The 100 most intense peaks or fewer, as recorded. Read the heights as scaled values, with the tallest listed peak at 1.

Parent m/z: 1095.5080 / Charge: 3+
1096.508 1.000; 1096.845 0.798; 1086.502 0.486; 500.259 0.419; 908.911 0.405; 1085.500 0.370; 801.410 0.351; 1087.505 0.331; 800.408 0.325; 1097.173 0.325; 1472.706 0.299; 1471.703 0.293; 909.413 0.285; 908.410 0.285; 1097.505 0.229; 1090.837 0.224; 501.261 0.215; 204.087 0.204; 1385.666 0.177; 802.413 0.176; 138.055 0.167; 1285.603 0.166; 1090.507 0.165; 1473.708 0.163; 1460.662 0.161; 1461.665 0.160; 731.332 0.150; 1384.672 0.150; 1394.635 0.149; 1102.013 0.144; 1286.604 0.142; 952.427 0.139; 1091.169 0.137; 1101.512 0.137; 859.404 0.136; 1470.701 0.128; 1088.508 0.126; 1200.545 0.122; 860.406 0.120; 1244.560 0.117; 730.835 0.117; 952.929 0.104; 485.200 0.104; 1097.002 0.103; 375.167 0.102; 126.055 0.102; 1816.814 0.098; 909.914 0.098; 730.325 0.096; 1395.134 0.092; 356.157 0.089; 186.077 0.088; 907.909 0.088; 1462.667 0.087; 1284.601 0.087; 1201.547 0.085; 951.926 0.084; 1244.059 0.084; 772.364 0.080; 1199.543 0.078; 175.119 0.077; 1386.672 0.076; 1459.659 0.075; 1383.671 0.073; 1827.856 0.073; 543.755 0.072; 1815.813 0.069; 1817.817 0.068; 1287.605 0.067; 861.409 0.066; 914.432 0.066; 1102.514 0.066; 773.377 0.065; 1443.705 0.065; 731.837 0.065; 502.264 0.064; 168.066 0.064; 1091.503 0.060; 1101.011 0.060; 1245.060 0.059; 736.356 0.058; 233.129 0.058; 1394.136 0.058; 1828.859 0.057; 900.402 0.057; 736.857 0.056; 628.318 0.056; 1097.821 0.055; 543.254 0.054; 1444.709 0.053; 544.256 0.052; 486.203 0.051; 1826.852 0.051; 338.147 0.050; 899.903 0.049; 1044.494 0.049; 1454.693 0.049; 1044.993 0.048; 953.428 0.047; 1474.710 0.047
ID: (cam)-RPPYTQPGSQDVSPGGGSPYNPESGSQPNNR
Confidence: about even, 50%
Peak annotations:
175.12  y1+
356.16  int. PGGGS
375.17  int. PYN
485.20  int. PGSQD
486.20  int. PGSQD 13C
500.26  y4+
501.26  y4+ 13C
502.26  y4+ 13C2
543.25  y10++
543.76  y10++ 13C
544.26  y10++ 13C2
628.32  y5+
772.36  y7+
800.41  b6+
859.40  y8+
860.41  y8+ 13C
861.41  y8+ 13C2
907.91  y18++
1085.50  y10+
1086.50  y10+ 13C
1087.51  y10+ 13C2
1088.51  y10+ 13C3
1199.54  y11+
1284.60  b11+
1383.67  b12+
1459.66  y13+
1470.70  b13+

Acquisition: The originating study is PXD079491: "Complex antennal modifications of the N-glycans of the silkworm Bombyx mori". The sample analysed here came from Bombyx mori. The study characterises the N-glycome and N-glycoproteome of the silkworm Bombyx mori larvae and pupae, including virus-susceptible and virus-resistant strains, and finds glucuronylated and phosphorylcholine-modified glycans. The deposited run is a HILIC-enriched tryptic glycopeptide sample used to identify which proteins carry these glycans. Silkworm proteins, HILIC-enriched and trypsin-digested in solution (or gel bands in-gel digested), run on an Ultimate 3000 nano-HPLC with PepMap precolumn and a Q Exactive HF by LC-MS/MS. enzyme=trypsin. Measured on Q Exactive HF (HCD).